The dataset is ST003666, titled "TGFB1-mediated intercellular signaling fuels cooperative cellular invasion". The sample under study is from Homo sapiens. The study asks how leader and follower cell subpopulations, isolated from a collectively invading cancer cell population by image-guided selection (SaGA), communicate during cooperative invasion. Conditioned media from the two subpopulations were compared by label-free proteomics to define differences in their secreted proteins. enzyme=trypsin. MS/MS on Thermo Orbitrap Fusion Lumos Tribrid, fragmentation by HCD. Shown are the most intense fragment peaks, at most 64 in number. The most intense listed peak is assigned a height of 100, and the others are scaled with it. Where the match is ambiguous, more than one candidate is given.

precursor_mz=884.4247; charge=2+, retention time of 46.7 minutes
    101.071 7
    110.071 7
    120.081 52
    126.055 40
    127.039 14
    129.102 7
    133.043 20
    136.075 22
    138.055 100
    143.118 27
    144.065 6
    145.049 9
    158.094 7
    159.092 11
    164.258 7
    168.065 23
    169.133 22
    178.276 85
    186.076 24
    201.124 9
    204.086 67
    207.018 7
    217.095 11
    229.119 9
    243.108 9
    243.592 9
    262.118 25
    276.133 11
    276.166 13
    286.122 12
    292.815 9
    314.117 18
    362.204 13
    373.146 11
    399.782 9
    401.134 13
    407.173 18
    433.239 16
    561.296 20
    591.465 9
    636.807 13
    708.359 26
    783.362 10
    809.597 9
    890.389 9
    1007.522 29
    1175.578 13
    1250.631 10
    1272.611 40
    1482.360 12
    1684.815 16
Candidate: FNANQWADIFQASGAK
Reliability: 90%
Formula: C80H114N22O24
Calculated monoisotopic mass: 1766.8376 Da
Mass error: -1.6 ppm
Bonds covered: 6 of 15
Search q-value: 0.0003
Protein: Plasma alpha-L-fucosidase (FUCA2, Q9BTY2)
Residues: 112-127
Species: Homo sapiens
Specificity: one end was not made by the enzyme
Peak assignments:
    101.071 7 "imm Q"
    110.071 7 "?"
    120.081 52 "imm F"
    126.055 40 "?"
    127.039 14 "?"
    129.102 7 "y1-H2O"
    133.043 20 "?"
    136.075 22 "?"
    138.055 100 "?"
    143.118 27 "?"
    144.065 6 "?"
    145.049 9 "?"
    158.094 7 "?"
    159.092 11 "imm W"
    164.258 7 "?"
    168.065 23 "?"
    169.133 22 "?"
    178.276 85 "?"
    186.076 24 "?"
    201.124 9 "y2-NH3"
    204.086 67 "?"
    207.018 7 "?"
    217.095 11 "?"
    229.119 9 "?"
    243.108 9 "?"
    243.592 9 "?"
    262.118 25 "b2"
    276.133 11 "?"
    276.166 13 "?"
    286.122 12 "?"
    292.815 9 "?"
    314.117 18 "?"
    362.204 13 "y4"
    373.146 11 "?"
    399.782 9 "?"
    401.134 13 "?"
    407.173 18 "?"
    433.239 16 "y5"
    561.296 20 "y6"
    591.465 9 "?"
    636.807 13 "?"
    708.359 26 "y7"
    783.362 10 "?"
    809.597 9 "?"
    890.389 9 "?"
    1007.522 29 "y10"
    1175.578 13 "y11-H2O"
    1250.631 10 "?"
    1272.611 40 "?"
    1482.360 12 "?"
    1684.815 16 "?"